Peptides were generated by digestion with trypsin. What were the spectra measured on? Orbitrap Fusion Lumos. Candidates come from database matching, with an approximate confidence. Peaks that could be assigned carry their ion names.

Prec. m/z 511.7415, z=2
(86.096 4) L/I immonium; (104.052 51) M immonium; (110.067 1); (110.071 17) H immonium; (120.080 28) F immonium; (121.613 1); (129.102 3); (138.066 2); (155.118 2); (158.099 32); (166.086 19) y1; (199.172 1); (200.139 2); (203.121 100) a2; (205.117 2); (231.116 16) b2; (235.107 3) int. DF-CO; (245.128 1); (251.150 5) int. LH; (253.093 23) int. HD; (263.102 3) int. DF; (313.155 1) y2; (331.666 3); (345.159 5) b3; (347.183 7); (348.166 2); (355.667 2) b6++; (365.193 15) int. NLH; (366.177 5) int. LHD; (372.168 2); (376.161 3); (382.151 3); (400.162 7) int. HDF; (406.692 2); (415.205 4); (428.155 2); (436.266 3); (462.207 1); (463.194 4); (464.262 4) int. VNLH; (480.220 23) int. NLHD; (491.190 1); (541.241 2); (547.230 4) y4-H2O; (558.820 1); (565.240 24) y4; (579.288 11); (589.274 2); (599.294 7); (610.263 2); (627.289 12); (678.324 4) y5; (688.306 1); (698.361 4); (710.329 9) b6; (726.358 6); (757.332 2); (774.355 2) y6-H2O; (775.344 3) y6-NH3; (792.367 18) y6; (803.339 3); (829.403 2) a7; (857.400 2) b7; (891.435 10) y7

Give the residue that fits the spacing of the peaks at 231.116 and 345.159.
Taking the difference yields 114.043, in agreement with asparagine (N), residue mass 114.043.

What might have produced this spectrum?
MVNLHDFF
Estimated confidence: confident, 99%
Other candidates: none

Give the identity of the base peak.
Ion a2 is the peak at m/z 203.121: the first 2 residues (MV), charge 1+, minus CO.

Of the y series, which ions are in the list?
y1, y2, y4, y5, y6 and y7.

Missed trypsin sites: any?
No, none.

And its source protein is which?
Outer membrane protein beta-barrel domain-containing protein (CTM46_00655, A0A2D3LHT2), residues 234 to 241 (other genes whose proteins hold it: 9).